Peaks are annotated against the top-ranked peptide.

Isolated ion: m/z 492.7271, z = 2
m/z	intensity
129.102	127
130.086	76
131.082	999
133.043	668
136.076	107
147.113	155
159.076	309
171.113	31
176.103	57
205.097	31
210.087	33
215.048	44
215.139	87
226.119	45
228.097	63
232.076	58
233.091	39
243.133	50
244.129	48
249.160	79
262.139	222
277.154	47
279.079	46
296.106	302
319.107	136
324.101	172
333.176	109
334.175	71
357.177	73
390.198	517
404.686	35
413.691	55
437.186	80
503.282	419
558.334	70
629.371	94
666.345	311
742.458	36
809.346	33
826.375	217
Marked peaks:
  147.113 y1+ +K
  262.139 y2+ +D
  333.176 y3+ +A
  390.198 y4+ +G
  503.282 y5+ +L
  666.345 y6+ +Y
  826.375 y7+ +C[Carbamidomethyl]
  413.691 y7++
  159.076 b2+ +SA
  319.107 b3+ +C[Carbamidomethyl]
  129.102 y1-H2O+
  130.086 y1-NH3+
  244.129 y2-H2O+
  809.346 y7-NH3+
  404.686 y7-H2O++
  131.082 a2+
  171.113 internal-LG
  232.076 internal-AC[Carbamidomethyl]
  249.160 internal-YL-CO
  277.154 internal-YL
  296.106 internal-C[Carbamidomethyl]Y-CO
  324.101 internal-C[Carbamidomethyl]Y
  334.175 internal-YLG
  357.177 internal-LGAD
  437.186 internal-C[Carbamidomethyl]YL
  133.043 imm C(cam)
  136.076 imm Y
Proposed peptides:
* SAC[Carbamidomethyl]YLGADK (0.99)
Modified residues: carbamidomethylation on C3
Formula: C41H65N11O15S
Precursor mass error: +1.4 ppm
Matched intensity: 89%
Backbone bonds with an ion: 7 of 8
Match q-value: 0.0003
Observed mass: 983.440 Da
Cleavage: one end was not made by the enzyme

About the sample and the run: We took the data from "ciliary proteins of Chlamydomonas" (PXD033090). This sample is of Chlamydomonas reinhardtii origin. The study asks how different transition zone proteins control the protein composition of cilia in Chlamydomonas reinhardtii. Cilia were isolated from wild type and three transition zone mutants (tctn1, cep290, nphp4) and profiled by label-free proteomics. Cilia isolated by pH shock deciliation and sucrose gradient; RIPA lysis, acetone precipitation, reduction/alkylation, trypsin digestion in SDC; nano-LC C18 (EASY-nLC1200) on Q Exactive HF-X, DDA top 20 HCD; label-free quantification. Conditions of this sample: strain: 21gr (CC-1690, mt+); genotype: wild type; material: cilia. Digestion was done with trypsin. Fragment ions were generated by HCD.